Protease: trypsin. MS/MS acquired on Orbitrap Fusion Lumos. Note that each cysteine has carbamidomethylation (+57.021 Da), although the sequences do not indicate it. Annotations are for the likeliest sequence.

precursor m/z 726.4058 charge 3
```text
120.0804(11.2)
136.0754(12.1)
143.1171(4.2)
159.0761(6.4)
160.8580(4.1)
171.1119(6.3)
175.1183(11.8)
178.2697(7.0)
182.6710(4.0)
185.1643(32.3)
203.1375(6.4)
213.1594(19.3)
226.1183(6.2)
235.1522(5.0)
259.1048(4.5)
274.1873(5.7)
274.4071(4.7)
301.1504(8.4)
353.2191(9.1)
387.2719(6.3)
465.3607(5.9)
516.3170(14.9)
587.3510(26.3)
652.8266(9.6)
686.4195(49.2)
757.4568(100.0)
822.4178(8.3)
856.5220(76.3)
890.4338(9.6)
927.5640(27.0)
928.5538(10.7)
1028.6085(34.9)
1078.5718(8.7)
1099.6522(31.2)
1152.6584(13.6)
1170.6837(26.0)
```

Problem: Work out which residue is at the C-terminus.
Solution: It is arginine (R).

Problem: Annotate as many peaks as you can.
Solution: 175.1183 = y1, 274.1873 = y2, 387.2719 = y3, 516.3170 = y4, 587.3510 = y5, 686.4195 = y6, 757.4568 = y7, 856.5220 = y8, 927.5640 = y9, 1028.6085 = y10, 1099.6522 = y11, 1170.6837 = y12, 213.1594 = b2, 353.2191 = b4-H2O, 185.1643 = a2, 143.1171 = int(VA-CO), 159.0761 = int(SA), 171.1119 = int(VA), 301.1504 = int(SAAA), 136.0754 = immonium Y

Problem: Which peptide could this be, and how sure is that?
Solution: VLSAAAMTYVAATAVAVAELVR (0.99)